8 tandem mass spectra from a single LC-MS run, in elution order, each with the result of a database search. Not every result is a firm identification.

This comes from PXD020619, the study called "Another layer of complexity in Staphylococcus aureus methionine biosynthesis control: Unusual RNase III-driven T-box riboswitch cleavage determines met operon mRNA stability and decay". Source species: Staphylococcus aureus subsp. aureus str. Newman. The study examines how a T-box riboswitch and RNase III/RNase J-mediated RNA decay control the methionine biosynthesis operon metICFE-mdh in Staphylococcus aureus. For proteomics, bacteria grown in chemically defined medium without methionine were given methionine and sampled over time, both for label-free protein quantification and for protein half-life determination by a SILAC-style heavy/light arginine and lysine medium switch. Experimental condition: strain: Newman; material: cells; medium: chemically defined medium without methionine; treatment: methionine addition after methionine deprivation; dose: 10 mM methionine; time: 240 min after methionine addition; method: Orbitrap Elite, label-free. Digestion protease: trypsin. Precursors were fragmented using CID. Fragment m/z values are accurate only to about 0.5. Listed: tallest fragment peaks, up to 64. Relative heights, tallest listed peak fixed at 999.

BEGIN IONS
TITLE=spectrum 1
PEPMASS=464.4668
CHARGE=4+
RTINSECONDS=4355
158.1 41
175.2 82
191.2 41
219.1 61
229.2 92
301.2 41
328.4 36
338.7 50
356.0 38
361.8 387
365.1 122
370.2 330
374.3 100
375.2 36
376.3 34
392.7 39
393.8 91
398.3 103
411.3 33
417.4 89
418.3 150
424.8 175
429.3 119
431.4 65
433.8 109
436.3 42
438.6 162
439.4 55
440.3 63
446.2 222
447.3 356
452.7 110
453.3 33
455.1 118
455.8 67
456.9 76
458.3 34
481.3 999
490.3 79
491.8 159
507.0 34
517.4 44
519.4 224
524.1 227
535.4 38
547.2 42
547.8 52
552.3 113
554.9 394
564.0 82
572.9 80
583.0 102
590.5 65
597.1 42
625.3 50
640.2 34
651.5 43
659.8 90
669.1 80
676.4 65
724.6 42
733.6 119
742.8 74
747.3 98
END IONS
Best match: TKTDN(deam)DAFGAYLHMGGR
Assignment confidence: likely, 75%
Not ruled out: anything else - long shot, 25%
Matched peaks: y1 at 175.2 | y10^3+ at 370.2 | b7^2+ at 374.3 | y7^2+ at 417.4 | b4 at 446.2 | y8^2+ at 452.7 | y9^2+ at 481.3 | y10^2+ at 554.9 | y11^2+ at 590.5 | b6 at 676.4 | b7 at 747.3

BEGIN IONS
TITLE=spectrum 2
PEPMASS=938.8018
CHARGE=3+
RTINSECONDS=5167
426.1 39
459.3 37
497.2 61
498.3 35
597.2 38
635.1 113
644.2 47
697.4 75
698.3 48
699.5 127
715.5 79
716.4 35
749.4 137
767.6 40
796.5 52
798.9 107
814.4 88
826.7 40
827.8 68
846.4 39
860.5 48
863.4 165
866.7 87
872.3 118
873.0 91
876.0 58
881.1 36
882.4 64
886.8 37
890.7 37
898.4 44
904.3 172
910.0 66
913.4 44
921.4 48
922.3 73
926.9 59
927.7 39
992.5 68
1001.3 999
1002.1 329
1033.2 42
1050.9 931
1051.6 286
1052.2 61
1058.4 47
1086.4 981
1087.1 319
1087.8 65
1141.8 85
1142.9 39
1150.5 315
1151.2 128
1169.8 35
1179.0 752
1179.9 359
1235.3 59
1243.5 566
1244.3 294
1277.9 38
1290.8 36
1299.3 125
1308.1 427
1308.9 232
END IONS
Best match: SLEEGQAVEFEVVEGD(cam)RGPQAANVVK
Assignment confidence: toss-up, 50%
Not ruled out: SLEEGQAVEFEVVE(cam)GDRGPQAANVVK - long shot, 15%; anything else - long shot, 35%
The site of the modification is ambiguous.
Matched peaks, taking the likeliest candidate: y12^2+ at 635.1 | b6 at 644.2 | y13^2+ at 699.5 | b7 at 715.5 | b7 M+1 at 716.4 | y14^2+ at 749.4 | b8-H2O at 796.5 | y15^2+ at 798.9 | b8 at 814.4 | y16^2+ at 863.4 | y24^3+ at 872.3 | y18^2+ at 1001.3 | y19^2+ at 1050.9 | y20^2+ at 1086.4 | y21^2+ at 1150.5 | y22^2+ or b22^2+ at 1179.0 | y23^2+ at 1243.5 | y24^2+ at 1308.1

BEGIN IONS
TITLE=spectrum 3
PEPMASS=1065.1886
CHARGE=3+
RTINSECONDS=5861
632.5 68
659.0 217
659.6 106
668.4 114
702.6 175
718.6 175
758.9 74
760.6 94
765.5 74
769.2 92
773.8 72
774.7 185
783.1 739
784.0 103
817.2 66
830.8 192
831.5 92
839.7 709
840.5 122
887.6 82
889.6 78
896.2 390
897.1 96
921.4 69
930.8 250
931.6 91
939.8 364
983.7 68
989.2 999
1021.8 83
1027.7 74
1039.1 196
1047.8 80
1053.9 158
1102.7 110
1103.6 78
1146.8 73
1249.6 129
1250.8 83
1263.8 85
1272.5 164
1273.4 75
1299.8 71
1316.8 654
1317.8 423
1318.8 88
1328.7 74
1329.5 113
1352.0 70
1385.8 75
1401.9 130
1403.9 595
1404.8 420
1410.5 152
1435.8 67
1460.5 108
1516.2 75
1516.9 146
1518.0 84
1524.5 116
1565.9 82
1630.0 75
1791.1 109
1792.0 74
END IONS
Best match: NN(deam)GGGHLNHSLFWELLSPNSEEKGTVVEK
Assignment confidence: likely, 75%
Not ruled out: NNGGGHLN(deam)HSLFWELLSPNSEEKGTVVEK - long shot, 15%; N(deam)NGGGHLNHSLFWELLSPNSEEKGTVVEK - long shot, 5%
The site of the modification is ambiguous.
Protein match: Superoxide dismutase [Mn/Fe] 1 (sodA, P0A0J1)
Matched peaks, taking the likeliest candidate: y6 at 632.5 | y12^2+ at 659.0 | y13^2+ at 702.6 | b13^2+ at 718.6 | y7 at 760.6 | b8 at 765.5 | b21^3+ at 769.2 | b14^2+ at 783.1 | b15^2+ at 839.7 | y8 at 889.6 | b16^2+ at 896.2 | b17-H2O^2+ at 930.8 | b17^2+ at 939.8 | y27^3+ at 989.2 | b11 at 1102.7 | b11 M+1 at 1103.6 | y20^2+ at 1146.8 | b12 at 1249.6 | b12 M+1 at 1250.8 | y22^2+ at 1272.5 | y12-NH3 at 1299.8 | y12 at 1316.8 | y12 M+1 at 1317.8 | y23^2+ at 1328.7 | b25-H2O^2+ at 1352.0 | y13-H2O at 1385.8 | y13 at 1403.9 | y13 M+1 at 1404.8 | b26^2+ at 1410.5 | b13 at 1435.8 | y14 at 1516.9 | y14 M+1 at 1518.0 | b28^2+ at 1524.5 | y15 at 1630.0 | b16 at 1791.1 | b16 M+1 at 1792.0

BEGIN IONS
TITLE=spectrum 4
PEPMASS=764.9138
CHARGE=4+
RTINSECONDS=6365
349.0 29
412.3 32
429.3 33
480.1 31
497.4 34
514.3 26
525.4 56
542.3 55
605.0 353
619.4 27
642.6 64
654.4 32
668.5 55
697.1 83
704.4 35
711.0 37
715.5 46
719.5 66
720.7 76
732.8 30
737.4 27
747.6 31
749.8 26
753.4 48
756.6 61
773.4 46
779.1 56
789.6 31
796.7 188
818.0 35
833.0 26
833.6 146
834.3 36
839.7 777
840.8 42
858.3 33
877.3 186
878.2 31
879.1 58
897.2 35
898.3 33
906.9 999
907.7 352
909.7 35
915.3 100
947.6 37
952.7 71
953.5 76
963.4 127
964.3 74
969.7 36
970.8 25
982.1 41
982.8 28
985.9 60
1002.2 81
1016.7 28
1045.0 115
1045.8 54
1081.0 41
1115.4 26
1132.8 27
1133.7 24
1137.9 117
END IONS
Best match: LSNNIEINAYIPGIGH(cam)NLQEHSVVLVR
Assignment confidence: long shot, 15%
Not ruled out: LSNNIEINAYIPGIGHNLQEH(cam)SVVLVR - long shot, 15%; anything else - likely, 70%
The site of the modification is ambiguous.
Matched peaks, taking the likeliest candidate: b4 at 429.3 | b5 at 542.3 | y16^3+ at 605.0 | y18^3+ at 697.1 | y23^3+ at 877.3 | y16^2+ at 906.9 | y17^2+ at 963.4 | y18^2+ at 1045.0

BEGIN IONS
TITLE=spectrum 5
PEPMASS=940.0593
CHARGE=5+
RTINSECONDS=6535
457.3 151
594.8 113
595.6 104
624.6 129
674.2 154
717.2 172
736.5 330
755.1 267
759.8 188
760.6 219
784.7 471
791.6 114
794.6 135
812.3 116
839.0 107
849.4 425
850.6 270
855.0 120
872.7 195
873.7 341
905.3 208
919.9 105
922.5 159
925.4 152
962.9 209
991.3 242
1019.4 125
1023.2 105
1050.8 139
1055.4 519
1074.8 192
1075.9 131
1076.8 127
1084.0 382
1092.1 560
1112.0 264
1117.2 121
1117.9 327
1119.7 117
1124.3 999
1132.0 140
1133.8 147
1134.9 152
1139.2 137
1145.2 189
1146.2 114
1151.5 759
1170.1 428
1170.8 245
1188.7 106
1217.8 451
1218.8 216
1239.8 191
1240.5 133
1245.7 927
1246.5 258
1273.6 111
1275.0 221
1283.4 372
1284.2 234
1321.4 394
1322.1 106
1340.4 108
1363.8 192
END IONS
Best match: AKELK(cm)EEHGYFEPQQFENPANPEVHELTTGPELLQQFEGK
Assignment confidence: long shot, 20%
Not ruled out: AK(cm)ELKEEHGYFEPQQFENPANPEVHELTTGPELLQQFEGK - long shot, 15%; anything else - likely, 65%
The site of the modification is ambiguous.
Matched peaks, taking the likeliest candidate: y6 at 736.5 | b12^2+ at 760.6 | y22^3+ at 812.3 | y7 at 849.4 | y7 M+1 at 850.6 | b27^3+ at 1084.0 | b28^3+ at 1117.9 | y20^2+ at 1133.8 | b29^3+ at 1151.5 | y10 at 1188.7 | y22^2+ at 1217.8 | y11 at 1245.7 | y11 M+1 at 1246.5 | b21^2+ at 1273.6 | y23^2+ at 1275.0 | b33^3+ at 1283.4 | b22^2+ at 1322.1

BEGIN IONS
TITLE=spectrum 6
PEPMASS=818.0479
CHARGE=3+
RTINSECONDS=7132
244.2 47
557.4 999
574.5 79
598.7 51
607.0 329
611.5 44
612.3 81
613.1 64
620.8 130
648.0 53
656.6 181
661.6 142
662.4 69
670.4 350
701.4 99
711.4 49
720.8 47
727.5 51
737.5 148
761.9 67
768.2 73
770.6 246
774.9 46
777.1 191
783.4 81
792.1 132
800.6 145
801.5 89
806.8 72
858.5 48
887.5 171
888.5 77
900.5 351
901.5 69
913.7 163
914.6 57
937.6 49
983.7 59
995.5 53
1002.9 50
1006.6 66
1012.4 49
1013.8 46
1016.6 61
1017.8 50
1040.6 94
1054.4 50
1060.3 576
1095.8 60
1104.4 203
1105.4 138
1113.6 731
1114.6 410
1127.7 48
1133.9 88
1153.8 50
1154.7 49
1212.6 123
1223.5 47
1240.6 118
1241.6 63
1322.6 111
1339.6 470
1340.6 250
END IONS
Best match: WFNTN(deam)YHYIVPEWDNVEPK
Assignment confidence: likely, 65%
Not ruled out: WFN(deam)TNYHYIVPEWDNVEPK - long shot, 30%
The site of the modification is ambiguous.
Protein match: 5-methyltetrahydropteroyltriglutamate--homocysteine methyltransferase (metE, A6QE38)
Matched peaks, taking the likeliest candidate: y2 at 244.2 | y9^2+ at 557.4 | y10^2+ at 607.0 | b9-H2O^2+ or b9-NH3^2+ at 612.3 | b9^2+ at 620.8 | b10-H2O^2+ at 661.6 | b10^2+ at 670.4 | y6 at 701.4 | b12^2+ at 783.4 | y7 at 887.5 | y7 M+1 at 888.5 | y8 at 1016.6 | b16^2+ at 1040.6 | y17^2+ at 1060.3 | y9 at 1113.6 | y9 M+1 at 1114.6 | y18^2+ at 1133.9 | b18^2+ at 1153.8 | y10 at 1212.6 | b9-NH3 at 1223.5 | b9 at 1240.6 | b9 M+1 at 1241.6 | b10-NH3 at 1322.6 | b10 at 1339.6 | b10 M+1 at 1340.6

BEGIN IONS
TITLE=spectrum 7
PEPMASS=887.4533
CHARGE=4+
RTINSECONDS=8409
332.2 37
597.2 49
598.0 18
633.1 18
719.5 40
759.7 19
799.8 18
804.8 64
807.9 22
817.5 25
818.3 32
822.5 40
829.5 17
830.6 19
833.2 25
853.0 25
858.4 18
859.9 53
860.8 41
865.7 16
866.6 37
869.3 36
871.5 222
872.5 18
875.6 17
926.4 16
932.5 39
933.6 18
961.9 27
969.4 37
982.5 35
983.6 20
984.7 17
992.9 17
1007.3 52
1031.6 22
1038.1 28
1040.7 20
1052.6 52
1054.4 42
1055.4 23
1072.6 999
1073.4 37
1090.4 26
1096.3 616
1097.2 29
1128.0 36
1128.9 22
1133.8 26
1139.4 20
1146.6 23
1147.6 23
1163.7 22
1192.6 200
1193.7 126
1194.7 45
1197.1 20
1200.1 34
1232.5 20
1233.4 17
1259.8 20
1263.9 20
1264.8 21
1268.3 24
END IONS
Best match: M(ox)IAPVLEELAADYEGKADILKLDVDENPSTAAK selected as M+1
Assignment confidence: toss-up, 55%
Not ruled out: M(ox)IAPVLEELAADYEGKADILKLDVDEN(deam)PSTAAK - long shot, 10%; anything else - long shot, 35%
The extra dalton could be deamidation or an isotope peak.
Matched peaks, taking the likeliest candidate: b3 at 332.2 | y8 at 817.5 | a8 at 871.5 | y9 at 932.5 | y9 M+1 at 933.6 | y10 at 1031.6 | y30^3+ at 1072.6 | y31^3+ at 1096.3 | y11 at 1146.6 | b22-NH3^2+ at 1192.6

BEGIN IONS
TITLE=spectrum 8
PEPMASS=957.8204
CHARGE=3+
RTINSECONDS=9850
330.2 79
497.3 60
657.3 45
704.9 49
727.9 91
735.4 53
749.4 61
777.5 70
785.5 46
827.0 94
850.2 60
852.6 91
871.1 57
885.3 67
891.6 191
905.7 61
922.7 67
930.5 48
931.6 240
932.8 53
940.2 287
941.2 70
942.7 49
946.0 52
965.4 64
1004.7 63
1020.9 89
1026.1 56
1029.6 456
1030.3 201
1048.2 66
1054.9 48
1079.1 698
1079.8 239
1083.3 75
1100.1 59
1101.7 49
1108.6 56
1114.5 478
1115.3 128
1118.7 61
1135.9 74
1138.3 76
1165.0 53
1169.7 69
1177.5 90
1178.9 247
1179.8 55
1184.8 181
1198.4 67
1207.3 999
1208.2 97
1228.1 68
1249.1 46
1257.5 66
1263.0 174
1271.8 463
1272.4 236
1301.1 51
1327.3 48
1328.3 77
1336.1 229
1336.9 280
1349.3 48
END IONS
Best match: SLEEGQAVEFEVVEGDRGPQ(deam)AANVVKL
Assignment confidence: likely, 75%
Not ruled out: SLEEGQAVEFEVVEGDRGPQAAN(deam)VVKL - long shot, 20%
The site of the modification is ambiguous.
Protein match: Cold shock protein CspA (cspA, Q7A2R8)
Matched peaks, taking the likeliest candidate: b3 at 330.2 | y14^2+ at 727.9 | y15^2+ at 777.5 | y16^2+ at 827.0 | y17^2+ at 891.6 | y19-H2O^2+ or y19-NH3^2+ at 1020.9 | y19^2+ at 1029.6 | y20^2+ at 1079.1 | b20^2+ at 1079.8 | y21^2+ at 1114.5 | b21^2+ at 1115.3 | y22^2+ at 1178.9 | y23^2+ at 1207.3 | y24-H2O^2+ or y24-NH3^2+ at 1263.0 | y24^2+ at 1271.8 | y25^2+ at 1336.1